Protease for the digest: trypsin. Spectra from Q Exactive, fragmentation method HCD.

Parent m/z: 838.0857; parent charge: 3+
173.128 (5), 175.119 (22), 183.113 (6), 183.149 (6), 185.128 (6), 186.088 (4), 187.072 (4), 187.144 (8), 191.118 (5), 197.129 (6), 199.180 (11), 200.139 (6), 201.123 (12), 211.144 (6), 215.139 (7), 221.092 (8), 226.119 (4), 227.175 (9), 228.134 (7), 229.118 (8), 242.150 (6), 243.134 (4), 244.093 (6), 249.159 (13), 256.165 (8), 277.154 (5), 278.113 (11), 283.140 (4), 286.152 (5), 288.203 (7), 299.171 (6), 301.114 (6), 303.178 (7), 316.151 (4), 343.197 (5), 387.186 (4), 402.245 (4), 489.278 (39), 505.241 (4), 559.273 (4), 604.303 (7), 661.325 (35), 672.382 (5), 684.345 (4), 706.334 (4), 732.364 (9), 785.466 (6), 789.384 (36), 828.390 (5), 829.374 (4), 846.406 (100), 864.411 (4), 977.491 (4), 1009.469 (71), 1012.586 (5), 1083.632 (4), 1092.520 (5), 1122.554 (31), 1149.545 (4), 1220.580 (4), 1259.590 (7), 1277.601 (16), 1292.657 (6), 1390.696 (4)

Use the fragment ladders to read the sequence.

Precursor m/z 838.0857, charge 3+, neutral mass 2511.235 Da.

y series read C-terminus first; origin at water plus a proton (19.018):
y1 175.119: +156.101 = R
y2 303.178: +128.059 = Q
y3 402.245: +99.067 = V
y4 489.278: +87.033 = S
y5 604.303: +115.025 = D
y6 661.325: +57.022 = G
y7 732.364: +71.039 = A
y8 789.384: +57.020 = G
y9 846.406: +57.022 = G
y10 1009.469: +163.063 = Y
y11 1122.554: +113.085 = L/I
y13 1292.657: +170.103 = a gap that may be A + V, or G + L/I (this step gives no order)
Final y -> MH+: 1219.59 = unidentified residues

The b ladder begins at 1.007 (a proton) and is read from the N-terminus:
b ion 256.165: +255.158 = a gap that may be R + V (this step gives no order)
b ion 343.197: +87.032 = S
b ion 559.273: +216.076 = a gap that may be D + T, or E + S (this step gives no order)
b ion 706.334: +147.061 = F
b ion 864.411: +158.077 = a gap that may be A + S, or G + T (this step gives no order)
b ion 977.491: +113.080 = L/I
b ion 1092.520: +115.029 = D
b ion 1149.545: +57.025 = G
b ion 1220.580: +71.035 = A
b ion 1277.601: +57.021 = G
b ion 1390.696: +113.095 = L/I

Result: [gap 255.158]S[gap 216.076]F[gap 158.077]LDGAGLLYGGAGDSVQR, incomplete where a mass is shown. L stands for leucine or isoleucine, which have the same mass.

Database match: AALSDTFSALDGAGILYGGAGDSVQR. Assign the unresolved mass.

The gap of 255.158 is AAL, calculated 255.158.
The gap of 216.076 is DT, calculated 216.075.
The gap of 158.077 is SA, calculated 158.069.
Total: 2511.224 Da calculated, 2511.235 Da from the precursor.

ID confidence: very strong
Interpreted peaks: 173.13 is LS-CO internal; 175.12 is y1; 183.11 is LS-H2O internal; 185.13 is AL internal; 186.09 is GAG internal; 199.18 is IL-CO internal; 200.14 is VQ-CO internal; 201.12 is LS internal; 221.09 is YG internal; 227.18 is IL internal; 228.13 is VQ internal; 229.12 is LD internal; 242.15 is AGI internal; 244.09 is DGA internal; 249.16 is LY-CO internal; 256.17 is b3; 277.15 is LY internal; 278.11 is YGG internal; 286.15 is y2-NH3; 299.17 is GAGI internal; 301.11 is DGAG internal; 303.18 is y2; 316.15 is LSD internal; 343.20 is b4; 387.19 is ALSD internal; 402.25 is y3; 489.28 is y4; 505.24 is y10^2+; 559.27 is b6; 604.30 is y5; 661.33 is y6; 706.33 is b7; 732.36 is y7; 789.38 is y8; 828.39 is y9-H2O; 829.37 is y9-NH3; 846.41 is y9; 864.41 is b9; 977.49 is b10; 1009.47 is y10; 1092.52 is b11; 1122.55 is y11; 1149.55 is b12; 1220.58 is b13; 1259.59 is b14-H2O; 1277.60 is b14; 1292.66 is y13; 1390.70 is b15